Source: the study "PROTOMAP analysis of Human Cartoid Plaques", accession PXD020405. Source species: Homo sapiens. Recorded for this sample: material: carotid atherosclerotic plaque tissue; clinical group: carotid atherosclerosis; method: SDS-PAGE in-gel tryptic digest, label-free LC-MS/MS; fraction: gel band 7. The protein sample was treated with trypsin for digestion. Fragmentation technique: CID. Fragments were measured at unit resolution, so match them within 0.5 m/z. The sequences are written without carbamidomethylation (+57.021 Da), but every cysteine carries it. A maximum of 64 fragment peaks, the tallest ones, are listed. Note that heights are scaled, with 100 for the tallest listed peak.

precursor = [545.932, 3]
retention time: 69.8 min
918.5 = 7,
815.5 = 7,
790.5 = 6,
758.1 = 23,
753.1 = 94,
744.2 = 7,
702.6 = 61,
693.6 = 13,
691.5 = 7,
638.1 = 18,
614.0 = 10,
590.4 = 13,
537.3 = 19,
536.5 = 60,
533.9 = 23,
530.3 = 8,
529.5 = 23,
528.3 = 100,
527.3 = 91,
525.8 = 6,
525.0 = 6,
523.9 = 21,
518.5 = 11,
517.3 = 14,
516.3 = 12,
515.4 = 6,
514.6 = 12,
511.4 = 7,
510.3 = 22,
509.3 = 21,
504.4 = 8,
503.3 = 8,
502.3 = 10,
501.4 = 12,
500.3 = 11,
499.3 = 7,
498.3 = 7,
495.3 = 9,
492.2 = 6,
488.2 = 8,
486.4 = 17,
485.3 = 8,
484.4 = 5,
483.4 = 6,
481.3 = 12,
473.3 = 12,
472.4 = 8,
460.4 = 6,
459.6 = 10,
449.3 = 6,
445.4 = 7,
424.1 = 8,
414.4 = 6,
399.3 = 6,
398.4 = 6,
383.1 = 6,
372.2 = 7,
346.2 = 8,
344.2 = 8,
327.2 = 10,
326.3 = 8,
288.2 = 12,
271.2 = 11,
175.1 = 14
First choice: MTESHLM(+15.99)VTSQSLR, probability 99%
PTMs: oxidation on M7 | Molecular formula: C66H114N20O24S2 | Bond coverage: 9 of 13 | Protein: DCC-interacting protein 13-beta (APPL2, Q8NEU8) | Taxon: Homo sapiens | Precursor neutral mass: 1634.774 Da
Ions assigned:
y1	175.1
y2-17	271.2
y2	288.2
b3-18	344.2
y6(2+)	346.2
b7(2+)	424.1
b4	449.3
b8(2+)	473.3
y4-18	485.3
b9(2+)	523.9
y5	590.4
y11(2+)	638.1
y6	691.5
y12(2+)	702.6
y13(2+)	753.1
y7	790.5